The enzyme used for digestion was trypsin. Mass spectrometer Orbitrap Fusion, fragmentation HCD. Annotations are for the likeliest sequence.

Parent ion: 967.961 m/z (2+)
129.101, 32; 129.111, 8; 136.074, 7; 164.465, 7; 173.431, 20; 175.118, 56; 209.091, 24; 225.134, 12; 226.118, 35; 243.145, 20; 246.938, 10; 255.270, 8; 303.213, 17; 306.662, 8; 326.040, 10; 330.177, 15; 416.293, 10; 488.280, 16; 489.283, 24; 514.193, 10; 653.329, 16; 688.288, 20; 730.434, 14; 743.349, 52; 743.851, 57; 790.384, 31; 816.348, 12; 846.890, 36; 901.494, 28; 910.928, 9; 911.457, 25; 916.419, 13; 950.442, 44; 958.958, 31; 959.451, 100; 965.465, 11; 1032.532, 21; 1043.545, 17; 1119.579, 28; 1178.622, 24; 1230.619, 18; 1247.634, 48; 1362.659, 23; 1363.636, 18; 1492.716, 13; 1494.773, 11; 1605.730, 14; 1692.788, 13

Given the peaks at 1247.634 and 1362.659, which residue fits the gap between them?
The gap amounts to 115.025; the matching residue is aspartate (D) at residue mass 115.027.

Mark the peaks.
y1 175.118; y2 303.213; y3 416.293; y5 730.434; y7 901.494; y8 1032.532; y9 1119.579; y10 1247.634; y11 1362.659; y13 1605.730; y14 1692.788; y14^2+ 846.890; y15^2+ 910.928; b2 243.145; b3 330.177; b6 688.288; b7 816.348; y10-17 1230.619; b2-18 225.134; b2-17 226.118; precursor-18^2+ 958.958; precursor-17^2+ 959.451

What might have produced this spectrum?
NKSNEDQSMGNWQIKR (99%)

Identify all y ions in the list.
y1, y2, y3, y5, y7, y8, y9, y10, y11, y13, y14 and y15.

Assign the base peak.
The peak at m/z 959.451 comes from precursor-17^2+, that is, the whole peptide after loss of ammonia.